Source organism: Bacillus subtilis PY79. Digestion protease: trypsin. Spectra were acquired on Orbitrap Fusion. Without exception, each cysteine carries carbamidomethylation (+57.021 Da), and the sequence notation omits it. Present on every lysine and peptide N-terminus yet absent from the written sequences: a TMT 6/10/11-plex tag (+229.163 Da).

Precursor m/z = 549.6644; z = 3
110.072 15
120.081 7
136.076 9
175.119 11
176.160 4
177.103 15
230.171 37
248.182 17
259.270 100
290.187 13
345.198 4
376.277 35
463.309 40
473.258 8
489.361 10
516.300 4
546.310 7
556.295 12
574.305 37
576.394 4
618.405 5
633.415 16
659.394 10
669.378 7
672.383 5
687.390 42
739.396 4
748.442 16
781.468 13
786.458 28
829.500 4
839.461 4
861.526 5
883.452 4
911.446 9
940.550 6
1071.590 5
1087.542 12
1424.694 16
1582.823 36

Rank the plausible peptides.
#1 DQTIVIN(deam)GLSK (very high, 99%)

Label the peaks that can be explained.
y1: 376.277
y2: 463.309
y3: 576.394
y4: 633.415
y5: 748.442
y6: 861.526
b1: 345.198
b2: 473.258
b3: 574.305
b4: 687.390
b5: 786.458
b8: 1071.590
b3-18: 556.295
b4-18: 669.378
a3: 546.310
a4: 659.394
whole tag: 230.171

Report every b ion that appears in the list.
b1, b2, b3, b4, b5 and b8.

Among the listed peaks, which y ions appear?
y1, y2, y3, y4, y5 and y6.

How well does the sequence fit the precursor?
Taking 549.6625 as the calculated m/z, the error equals +3.5 ppm.